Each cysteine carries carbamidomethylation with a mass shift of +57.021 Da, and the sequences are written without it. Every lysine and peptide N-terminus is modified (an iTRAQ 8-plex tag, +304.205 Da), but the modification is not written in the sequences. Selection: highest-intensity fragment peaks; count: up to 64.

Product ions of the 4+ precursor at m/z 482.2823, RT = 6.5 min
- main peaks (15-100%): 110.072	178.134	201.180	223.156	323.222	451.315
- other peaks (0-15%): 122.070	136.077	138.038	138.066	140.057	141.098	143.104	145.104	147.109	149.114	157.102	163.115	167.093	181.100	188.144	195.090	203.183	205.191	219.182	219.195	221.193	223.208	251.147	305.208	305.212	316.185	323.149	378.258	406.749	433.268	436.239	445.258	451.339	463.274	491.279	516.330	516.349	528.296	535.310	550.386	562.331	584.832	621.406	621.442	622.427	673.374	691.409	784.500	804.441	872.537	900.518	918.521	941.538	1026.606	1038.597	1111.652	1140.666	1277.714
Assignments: 110.072 = immonium H | 451.315 = y1+ | 550.386 = y2+ | 584.832 = b9++ | 941.538 = b6+ | 305.212 = intact tag | 872.537 = y6+ | 1111.652 = b8+ | 323.149 = internal GGHA | 406.749 = b5++
Possible sequences:
  HITGVELGGHAVK [almost certain]
Molecular formula: C72[13C]14H144N24[15N]2O23 | Calculated monoisotopic mass: 1925.1308 Da | Explained intensity: 30% | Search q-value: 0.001 | Precursor neutral mass: 1925.100 Da

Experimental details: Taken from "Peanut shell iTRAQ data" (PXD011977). The biological material was derived from Arachis hypogaea. Recorded for this sample: run type: fraction series; material: shell; extract: high-pH reversed-phase peptide fraction; itraq channels: mixed treatment conditions. The protein sample was treated with trypsin for digestion. What were the spectra measured on? TripleTOF 5600.